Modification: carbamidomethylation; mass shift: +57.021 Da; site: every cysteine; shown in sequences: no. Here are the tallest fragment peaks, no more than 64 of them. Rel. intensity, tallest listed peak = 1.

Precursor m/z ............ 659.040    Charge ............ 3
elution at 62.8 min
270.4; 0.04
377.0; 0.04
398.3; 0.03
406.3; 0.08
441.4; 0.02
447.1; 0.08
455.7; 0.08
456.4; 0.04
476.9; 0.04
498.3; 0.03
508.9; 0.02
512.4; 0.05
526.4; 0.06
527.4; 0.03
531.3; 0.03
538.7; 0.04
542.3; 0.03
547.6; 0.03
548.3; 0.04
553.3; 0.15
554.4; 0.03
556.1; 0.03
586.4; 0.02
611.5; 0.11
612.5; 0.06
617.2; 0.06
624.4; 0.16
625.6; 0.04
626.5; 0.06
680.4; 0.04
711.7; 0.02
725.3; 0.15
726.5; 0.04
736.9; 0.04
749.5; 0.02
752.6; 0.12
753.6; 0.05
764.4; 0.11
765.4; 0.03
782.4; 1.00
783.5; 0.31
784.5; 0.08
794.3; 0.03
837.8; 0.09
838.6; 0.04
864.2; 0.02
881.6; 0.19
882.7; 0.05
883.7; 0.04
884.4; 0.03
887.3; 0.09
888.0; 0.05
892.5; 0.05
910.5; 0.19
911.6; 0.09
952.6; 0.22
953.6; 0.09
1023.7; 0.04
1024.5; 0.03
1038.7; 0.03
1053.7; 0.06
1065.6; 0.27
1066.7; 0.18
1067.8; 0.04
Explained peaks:
406.3	y4
553.3	y5 +F
624.4	y6 +A
725.3	y7 +T
782.4	y8 +G
910.5	y9 +K
1023.7	y10 +L
512.4	y10^2
398.3	b3 +RLQ
526.4	b4 +Q
752.6	b6 +LI
881.6	b7 +E
952.6	b8 +A
1065.6	b9 +L
764.4	y8-H2O
611.5	a5
554.4	y5 iso1
625.6	y6 iso1
726.5	y7 iso1
753.6	b6 iso1
783.5	y8 iso1
882.7	b7 iso1
911.6	y9 iso1
953.6	b8 iso1
1066.7	b9 iso1
First choice: RLQQLIEALKGTAFSSGR - 99%
Modifications: none; Molecular formula: C86H147N27O26; Calculated mass: 1974.1011 Da; Intensity explained: 70%; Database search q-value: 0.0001; Observed mass: 1974.098 Da

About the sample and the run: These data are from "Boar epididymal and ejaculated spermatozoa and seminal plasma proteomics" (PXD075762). The specimen is from Sus scrofa domesticus. Sample details: strain: Pietrain; material: epididymal spermatozoa; health: mature fertile; fraction: gel band 14; extract: SDS extraction, SDS-PAGE in-gel tryptic digest. The peptides come from proteins digested with trypsin. Precursors were fragmented using CID; instrument: LTQ Orbitrap Velos. MS2 resolution: low (0.5 m/z tolerance).